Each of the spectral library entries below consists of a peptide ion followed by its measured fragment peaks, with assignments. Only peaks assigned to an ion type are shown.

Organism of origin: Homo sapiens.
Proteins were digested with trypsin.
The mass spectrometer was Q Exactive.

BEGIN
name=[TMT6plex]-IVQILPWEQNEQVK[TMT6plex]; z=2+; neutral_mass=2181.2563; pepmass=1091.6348
Product m/z,Rel. Int.,Annotation
228.1340,62,internal VQ
230.1702,975,tag ion
284.1410,34,internal PW
315.2594,296,a1
341.2204,22,internal VQI
343.2540,560,b1
376.2763,396,y1
413.1811,41,internal PWE
414.3269,40,a2
442.3224,393,b2
475.3451,108,y2
541.2399,25,internal PWEQ
542.3842,83,a3
570.3813,999,b3
586.3776,27,y3-NH3
603.4047,115,y3
683.4656,541,b4
732.4465,92,y4
768.5591,65,a5
784.3260,34,internal PWEQNE
796.5487,326,b5
846.4844,103,y5
957.5153,23,y6-NH3
974.5436,33,y6
1103.5824,90,y7
1289.6694,28,y8
1369.6820,40,y9-NH3
1386.7168,233,y9
1499.8137,29,y10
END
Confidence: 0.99

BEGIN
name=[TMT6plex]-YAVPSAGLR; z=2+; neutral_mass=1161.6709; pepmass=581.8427
Product m/z,Rel. Int.,Annotation
112.0869,68,immonium R-NH3
136.0757,111,immonium Y
158.0924,148,y1-NH3
167.0814,66,internal PS-H2O
175.1190,480,y1
185.0920,72,internal PS
230.1700,999,tag ion
238.1181,108,internal PSA-H2O
256.1289,71,internal PSA
271.1764,65,y2-NH3
313.1508,110,internal PSAG
328.1976,100,y3-NH3
365.2386,188,a1
393.2334,336,b1
426.2347,89,internal PSAGL
436.2757,127,a2
464.2703,572,b2
535.3439,111,a3
563.3386,543,b3
600.3464,262,y6
747.4237,74,b5
770.4515,122,y8
875.4789,66,b7
END
Confidence: 0.99

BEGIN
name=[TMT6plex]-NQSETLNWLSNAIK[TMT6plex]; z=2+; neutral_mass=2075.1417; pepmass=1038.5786
Product m/z,Rel. Int.,Annotation
159.0918,176,immonium W
202.0821,57,internal SN
230.1700,999,tag ion
316.2180,110,a1
344.2124,295,b1
376.2756,396,y1
444.2750,78,a2
472.2711,181,b2
489.3604,137,y2
559.3042,79,b3
560.3971,77,y3
660.3515,157,a4
688.3453,245,b4
761.4001,97,a5
761.4702,81,y5
789.3953,194,b5
874.5609,61,y6
902.4779,90,b6
1016.5173,213,b7
END
Confidence: 0.99

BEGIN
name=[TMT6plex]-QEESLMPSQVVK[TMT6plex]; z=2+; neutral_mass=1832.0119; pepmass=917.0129
Product m/z,Rel. Int.,Annotation
101.0712,81,immonium Q
185.0920,39,internal PS
216.0984,40,internal SQ
230.1703,999,tag ion
295.1401,124,internal PSQ-H2O
313.1511,193,internal PSQ
330.2339,268,a1
358.2288,380,b1
376.2759,473,y1
412.2192,149,internal PSQV
459.2765,146,a2
475.3442,283,y2
487.2711,294,b2
511.2879,42,internal PSQVV
574.4126,84,y3
588.3192,152,a3
616.3135,433,b3
675.3510,202,a4
685.3348,180,b4-H2O
702.4702,50,y4
703.3459,784,b4
788.4343,285,a5
798.4190,118,b5-H2O
816.4305,516,b5
886.5543,279,y6
919.4748,74,a6
947.4702,381,b6
1017.5944,50,y7
END
Confidence: 0.99